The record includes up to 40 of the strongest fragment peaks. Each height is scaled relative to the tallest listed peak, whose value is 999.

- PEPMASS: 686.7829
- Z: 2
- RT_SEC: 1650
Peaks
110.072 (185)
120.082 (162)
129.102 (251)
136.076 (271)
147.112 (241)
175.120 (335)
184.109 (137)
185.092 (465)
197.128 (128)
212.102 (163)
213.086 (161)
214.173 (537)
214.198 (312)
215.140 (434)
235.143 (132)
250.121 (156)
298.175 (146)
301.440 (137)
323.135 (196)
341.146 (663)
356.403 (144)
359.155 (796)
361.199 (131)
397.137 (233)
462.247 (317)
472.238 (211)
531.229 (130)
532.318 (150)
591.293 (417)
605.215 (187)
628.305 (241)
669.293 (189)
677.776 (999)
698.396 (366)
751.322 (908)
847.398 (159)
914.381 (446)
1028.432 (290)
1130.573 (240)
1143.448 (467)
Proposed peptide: QTDNYC(+57.02)ETWR
Confidence: near certain
Modified residues: carbamidomethylation on C6 | Molecular formula: C57H81N17O21S | Intensity explained: 42% | Backbone bonds with an ion: 8 of 9 | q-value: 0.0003 | Observed mass: 1371.551 Da | Residues the ladder does not order: Q1-T2
Assigned peaks:
Y immonium: 136.08
y1: 175.12
b2-H2O: 212.10
b2-NH3: 213.09
y2: 361.20
y3: 462.25
y4: 591.29
b5-NH3: 605.22
precursor-H2O++: 677.78
y5: 751.32
y6: 914.38
y7: 1028.43
y8: 1143.45

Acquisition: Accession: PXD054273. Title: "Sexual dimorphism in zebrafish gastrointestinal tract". Material from Danio rerio was analysed. Enzyme used for proteolysis: trypsin. The instrument was Q Exactive HF, and the fragmentation method was HCD.